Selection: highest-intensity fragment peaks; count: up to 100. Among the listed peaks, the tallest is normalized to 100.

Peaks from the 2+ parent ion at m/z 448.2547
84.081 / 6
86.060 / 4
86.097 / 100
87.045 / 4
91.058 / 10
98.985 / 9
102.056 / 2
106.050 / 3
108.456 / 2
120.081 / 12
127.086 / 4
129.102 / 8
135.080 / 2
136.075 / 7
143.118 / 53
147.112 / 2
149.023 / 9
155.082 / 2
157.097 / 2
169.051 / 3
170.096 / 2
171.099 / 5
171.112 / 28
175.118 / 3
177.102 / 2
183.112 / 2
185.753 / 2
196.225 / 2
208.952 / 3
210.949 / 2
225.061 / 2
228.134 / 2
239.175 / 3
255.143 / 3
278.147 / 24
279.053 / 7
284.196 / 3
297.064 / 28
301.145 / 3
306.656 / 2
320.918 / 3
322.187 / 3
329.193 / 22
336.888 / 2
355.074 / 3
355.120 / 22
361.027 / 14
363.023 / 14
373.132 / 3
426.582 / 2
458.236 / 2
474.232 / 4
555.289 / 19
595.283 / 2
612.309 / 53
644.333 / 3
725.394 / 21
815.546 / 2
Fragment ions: 86.097 Imm-L/I | 612.309 y6 | 143.118 a2 | 171.112 b2 | 278.147 y5++ | 329.193 y3 | 725.394 y7 | 555.289 y5 | 127.086 internal PG-CO | 175.118 y1 | 284.196 b3 | 255.143 y2-NH3 | 155.082 internal PG | 595.283 y6-NH3 | 102.056 Imm-E | 306.656 y6++
Top hit: GLLGEPGPR - 55%; GLLGPEGPR - 40%

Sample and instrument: Sample conditions: material: bone. The sample was digested using trypsin. The instrument used was Q Exactive Plus.